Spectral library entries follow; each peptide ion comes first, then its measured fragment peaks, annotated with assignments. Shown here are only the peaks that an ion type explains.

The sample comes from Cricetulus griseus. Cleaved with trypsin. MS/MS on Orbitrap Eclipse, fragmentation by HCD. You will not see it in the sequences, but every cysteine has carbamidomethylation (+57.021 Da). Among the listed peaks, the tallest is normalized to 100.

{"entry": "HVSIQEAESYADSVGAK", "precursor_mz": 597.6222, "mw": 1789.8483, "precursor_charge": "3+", "data": {"173.092": [9, "int EA-CO"], "183.077": [8, "int EA-H2O"], "200.139": [8, "y2-H2O"], "201.087": [24, "int EA"], "201.123": [8, "y2-NH3"], "209.139": [17, "a2"], "218.150": [9, "y2"], "223.108": [22, "int SY-CO"], "228.134": [9, "int VGA"], "237.134": [34, "b2"], "251.103": [8, "int SY"], "258.107": [8, "int QE"], "275.172": [29, "y3"], "283.158": [36, "b5++"], "324.166": [10, "b3"], "347.679": [39, "b6++"], "374.240": [10, "y4"], "383.197": [18, "b7++"], "419.240": [20, "b4-H2O"], "437.250": [30, "b4"], "461.270": [27, "y5"], "565.308": [56, "b5"], "576.299": [45, "y6"], "647.334": [94, "y7"], "694.349": [100, "b6"], "765.388": [43, "b7"], "810.399": [46, "y8"], "879.423": [10, "y9-H2O"], "894.427": [20, "b8"], "897.431": [88, "y9"], "963.450": [26, "b9-H2O"], "981.464": [15, "b9"], "1008.461": [16, "y10-H2O"], "1026.476": [38, "y10"], "1097.513": [9, "y11"]}}
Chance of being right: 0.99

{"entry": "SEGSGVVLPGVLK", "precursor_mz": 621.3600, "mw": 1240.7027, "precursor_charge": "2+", "data": {"129.102": [46, "y1-H2O"], "147.113": [23, "y1"], "189.087": [73, "a2"], "217.082": [83, "b2"], "254.150": [17, "int PGV"], "260.198": [20, "y2"], "274.103": [35, "b3"], "367.236": [12, "int VLPG"], "400.148": [17, "b5-H2O"], "513.337": [100, "y5"], "626.424": [34, "y6"], "725.492": [92, "y7"], "824.562": [13, "y8"], "881.582": [26, "y9"], "1025.640": [51, "y11"]}}
Chance of being right: 0.99

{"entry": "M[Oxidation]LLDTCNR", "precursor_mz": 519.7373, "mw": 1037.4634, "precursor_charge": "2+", "data": {"133.043": [9, "imm(C(cam))"], "175.118": [29, "y1"], "197.128": [11, "b2-CH4SO"], "233.131": [100, "a2"], "261.126": [34, "b2"], "310.211": [7, "b3-CH4SO"], "374.212": [19, "b3"], "449.192": [11, "y3"], "487.737": [18, "prec-CH4SO++"], "550.239": [42, "y4"], "665.264": [76, "y5"], "778.350": [89, "y6"], "891.436": [11, "y7"]}}
Chance of being right: 0.99

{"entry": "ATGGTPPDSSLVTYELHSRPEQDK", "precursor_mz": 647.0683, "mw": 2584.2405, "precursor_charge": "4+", "data": {"198.087": [5, "int TGG-H2O"], "201.124": [7, "int SL"], "216.098": [7, "int TGG"], "287.139": [5, "b4"], "370.170": [10, "b5-H2O"], "388.179": [6, "b5"], "498.746": [8, "y8++"], "555.286": [10, "y9++"], "616.299": [8, "y5"], "619.809": [5, "y10++"], "620.316": [6, "y10++ M+1"], "701.012": [10, "y18+++"], "701.338": [35, "y11++"], "733.360": [100, "y19+++"], "751.864": [43, "y12++"], "792.399": [5, "y13-H2O++"], "801.398": [28, "y13++"], "853.378": [5, "b10-H2O"], "857.945": [8, "y14++"], "859.429": [9, "y7"], "944.965": [6, "y16++"], "996.486": [10, "y8"], "1002.500": [9, "y17++"], "1051.024": [19, "y18++"]}}
Chance of being right: 0.99

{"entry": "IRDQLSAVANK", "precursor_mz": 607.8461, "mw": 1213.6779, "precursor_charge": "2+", "data": {"129.102": [100, "y1-H2O"], "130.086": [23, "y1-NH3"], "147.112": [45, "y1"], "244.129": [21, "y2-NH3"], "261.155": [43, "y2"], "332.192": [31, "y3"], "392.721": [11, "b7++"], "599.328": [35, "prec-NH3++"], "626.361": [10, "b5"], "784.430": [45, "b7"], "855.508": [21, "a8"], "883.498": [66, "b8"], "954.536": [68, "b9"], "1068.575": [33, "b10"]}}
Chance of being right: 0.99